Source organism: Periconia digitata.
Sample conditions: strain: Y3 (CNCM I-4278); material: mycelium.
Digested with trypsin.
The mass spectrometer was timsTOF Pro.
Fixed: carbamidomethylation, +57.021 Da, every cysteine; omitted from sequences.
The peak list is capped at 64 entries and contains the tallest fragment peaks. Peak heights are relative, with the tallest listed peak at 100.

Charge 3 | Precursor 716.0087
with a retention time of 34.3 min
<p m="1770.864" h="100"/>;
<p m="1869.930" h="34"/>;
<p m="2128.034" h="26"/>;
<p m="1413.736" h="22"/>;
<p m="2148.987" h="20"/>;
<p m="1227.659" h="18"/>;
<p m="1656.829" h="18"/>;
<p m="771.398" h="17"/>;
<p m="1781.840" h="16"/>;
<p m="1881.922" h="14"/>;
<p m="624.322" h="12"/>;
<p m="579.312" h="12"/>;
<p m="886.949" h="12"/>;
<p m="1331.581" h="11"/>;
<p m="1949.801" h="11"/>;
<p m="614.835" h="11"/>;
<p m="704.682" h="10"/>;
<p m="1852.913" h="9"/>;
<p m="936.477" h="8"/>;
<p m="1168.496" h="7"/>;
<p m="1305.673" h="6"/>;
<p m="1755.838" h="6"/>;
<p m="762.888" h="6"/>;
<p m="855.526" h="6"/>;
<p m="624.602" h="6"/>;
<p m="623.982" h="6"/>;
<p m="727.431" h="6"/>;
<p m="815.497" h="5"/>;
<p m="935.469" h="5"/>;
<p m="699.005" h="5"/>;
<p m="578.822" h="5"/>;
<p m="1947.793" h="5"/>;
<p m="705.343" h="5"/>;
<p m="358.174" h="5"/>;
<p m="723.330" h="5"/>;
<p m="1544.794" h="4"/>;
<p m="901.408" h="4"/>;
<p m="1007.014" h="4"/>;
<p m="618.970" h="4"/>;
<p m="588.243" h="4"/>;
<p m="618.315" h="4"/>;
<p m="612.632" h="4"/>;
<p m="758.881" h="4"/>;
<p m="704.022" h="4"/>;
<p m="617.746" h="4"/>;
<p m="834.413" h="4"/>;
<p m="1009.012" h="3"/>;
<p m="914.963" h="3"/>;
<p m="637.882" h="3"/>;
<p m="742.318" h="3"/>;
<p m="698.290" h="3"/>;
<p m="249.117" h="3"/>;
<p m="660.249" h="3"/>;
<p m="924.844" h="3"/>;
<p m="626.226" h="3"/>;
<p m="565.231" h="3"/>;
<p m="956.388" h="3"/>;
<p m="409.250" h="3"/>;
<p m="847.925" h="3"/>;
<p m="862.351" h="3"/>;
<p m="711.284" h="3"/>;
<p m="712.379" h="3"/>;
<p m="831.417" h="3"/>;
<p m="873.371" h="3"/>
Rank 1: EFVNDQWAWDKPLVVDGK
Confidence: very likely, 90%
Alternatives: -
Modifications: none
Elemental formula: C100H144N24O29
Precursor mass error: -22.7 ppm
Share of listed intensity explained: 48%
Backbone bonds with an ion: 10 of 17
Taxon: Periconia digitata
Identified fragments:
<p m="1770.864" h="100"/> "y15";
<p m="1869.930" h="34"/> "y16";
<p m="2128.034" h="26"/> "?";
<p m="1413.736" h="22"/> "y12";
<p m="2148.987" h="20"/> "?";
<p m="1227.659" h="18"/> "y11";
<p m="1656.829" h="18"/> "y14";
<p m="771.398" h="17"/> "y13 2+";
<p m="1781.840" h="16"/> "?";
<p m="1881.922" h="14"/> "?";
<p m="624.322" h="12"/> "y16 3+ 13C";
<p m="579.312" h="12"/> "?";
<p m="886.949" h="12"/> "?";
<p m="1331.581" h="11"/> "?";
<p m="1949.801" h="11"/> "?";
<p m="614.835" h="11"/> "?";
<p m="704.682" h="10"/> "?";
<p m="1852.913" h="9"/> "y16-NH3";
<p m="936.477" h="8"/> "?";
<p m="1168.496" h="7"/> "?";
<p m="1305.673" h="6"/> "?";
<p m="1755.838" h="6"/> "?";
<p m="762.888" h="6"/> "y13-NH3 2+";
<p m="855.526" h="6"/> "y8";
<p m="624.602" h="6"/> "?";
<p m="623.982" h="6"/> "y16 3+";
<p m="727.431" h="6"/> "y7";
<p m="815.497" h="5"/> "?";
<p m="935.469" h="5"/> "y16 2+";
<p m="699.005" h="5"/> "?";
<p m="578.822" h="5"/> "y10 2+";
<p m="1947.793" h="5"/> "?";
<p m="705.343" h="5"/> "?";
<p m="358.174" h="5"/> "b3-H2O";
<p m="723.330" h="5"/> "?";
<p m="1544.794" h="4"/> "?";
<p m="901.408" h="4"/> "?";
<p m="1007.014" h="4"/> "?";
<p m="618.970" h="4"/> "?";
<p m="588.243" h="4"/> "?";
<p m="618.315" h="4"/> "?";
<p m="612.632" h="4"/> "?";
<p m="758.881" h="4"/> "?";
<p m="704.022" h="4"/> "?";
<p m="617.746" h="4"/> "?";
<p m="834.413" h="4"/> "?";
<p m="1009.012" h="3"/> "y17 2+";
<p m="914.963" h="3"/> "?";
<p m="637.882" h="3"/> "?";
<p m="742.318" h="3"/> "?";
<p m="698.290" h="3"/> "?";
<p m="249.117" h="3"/> "a2";
<p m="660.249" h="3"/> "?";
<p m="924.844" h="3"/> "?";
<p m="626.226" h="3"/> "?";
<p m="565.231" h="3"/> "?";
<p m="956.388" h="3"/> "?";
<p m="409.250" h="3"/> "?";
<p m="847.925" h="3"/> "?";
<p m="862.351" h="3"/> "?";
<p m="711.284" h="3"/> "?";
<p m="712.379" h="3"/> "?";
<p m="831.417" h="3"/> "?";
<p m="873.371" h="3"/> "?"